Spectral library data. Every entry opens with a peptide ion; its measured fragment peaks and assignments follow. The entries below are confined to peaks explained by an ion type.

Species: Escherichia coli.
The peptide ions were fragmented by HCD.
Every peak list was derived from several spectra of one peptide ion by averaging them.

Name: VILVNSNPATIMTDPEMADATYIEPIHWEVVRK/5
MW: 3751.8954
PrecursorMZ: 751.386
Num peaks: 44
265.118 184 int TY
270.144 143 int PAT
277.154 153 int YI
303.213 157 y2
318.111 206 int MAD
326.244 589 b3
327.204 146 int LVN
330.111 159 int MTD-18
342.130 262 int DPE
348.122 204 int MTD
358.142 268 int PEM
425.313 223 b4
443.180 108 int TDPE
477.270 269 y7(2+)
501.350 202 y4
582.338 831 y9(2+)
630.393 226 y5
637.853 369 y10-18(2+)
646.859 269 y10(2+)
703.403 659 y11(2+)
722.419 166 b7-18
723.409 273 b7-17
740.431 634 b7
762.053 316 y19(3+)
762.386 531 int PIHWEV
784.932 632 y12(2+)
816.474 458 y6
835.457 591 y13(2+)
862.468 187 y14-17(2+)
870.974 322 y14(2+)
919.979 131 y15-17(2+)
928.490 469 y15(2+)
953.533 387 y7
954.999 111 y16-18(2+)
955.511 183 y16-18(2+) iso1
964.007 377 y16(2+)
991.560 389 b10-18
1029.529 306 y17(2+)
1133.567 161 y19-18(2+)
1142.579 506 y19(2+)
1163.669 999 y9
1292.713 415 y10
1405.796 216 y11
1568.854 137 y12
P(correct): 0.99